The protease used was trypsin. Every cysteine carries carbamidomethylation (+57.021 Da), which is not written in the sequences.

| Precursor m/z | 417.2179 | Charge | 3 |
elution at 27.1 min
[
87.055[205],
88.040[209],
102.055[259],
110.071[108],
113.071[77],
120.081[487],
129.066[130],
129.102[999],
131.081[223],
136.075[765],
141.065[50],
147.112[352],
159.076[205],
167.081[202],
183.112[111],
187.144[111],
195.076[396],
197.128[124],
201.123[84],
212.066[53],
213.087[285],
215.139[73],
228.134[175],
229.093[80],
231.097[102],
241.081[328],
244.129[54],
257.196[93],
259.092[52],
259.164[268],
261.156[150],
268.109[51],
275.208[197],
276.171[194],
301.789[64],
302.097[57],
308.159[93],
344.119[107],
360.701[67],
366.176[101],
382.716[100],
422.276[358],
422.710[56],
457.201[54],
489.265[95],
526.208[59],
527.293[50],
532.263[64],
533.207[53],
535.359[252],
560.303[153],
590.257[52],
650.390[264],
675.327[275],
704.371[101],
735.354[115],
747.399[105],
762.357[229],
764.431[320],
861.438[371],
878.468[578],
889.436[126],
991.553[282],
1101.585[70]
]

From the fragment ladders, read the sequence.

For the precursor at m/z 417.2179 in charge state 3+, the neutral mass is 1248.632 Da.

The y ladder begins at 19.018 (water plus a proton) and is read from the C-terminus:
y1 147.112: +128.094 = K
y2 275.208: +128.096 = K
y3 422.276: +147.068 = F
y4 535.359: +113.083 = L/I
y5 650.390: +115.031 = D
y6 764.431: +114.041 = N
y7 878.468: +114.037 = N
y8 991.553: +113.085 = L/I
Remainder from the last y ion to MH+: 258.09 = a gap consistent with E + E

Combined: {258.09}LNNDLFKK. These steps give only the mass of each gap. Each L may be isoleucine.

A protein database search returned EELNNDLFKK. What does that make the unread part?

258.09 = EE (calculated 258.085)
Its calculated mass is 1248.635 Da, and the precursor gives 1248.632.

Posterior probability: 0.99
Explained peaks: imm. N at 87.055; imm. D at 88.040; a1 at 102.055; imm. F at 120.081; y1-H2O at 129.102; y1 at 147.112; a2 at 231.097; b2-H2O at 241.081; y2-H2O at 257.196; b2 at 259.092; y2 at 275.208; int(NND) at 344.119; y6^2 at 382.716; y3 at 422.276; int(LNND) at 457.201; y4 at 535.359; y5 at 650.390; y6-NH3 at 747.399; y6 at 764.431; y7-NH3 at 861.438; y7 at 878.468; y8 at 991.553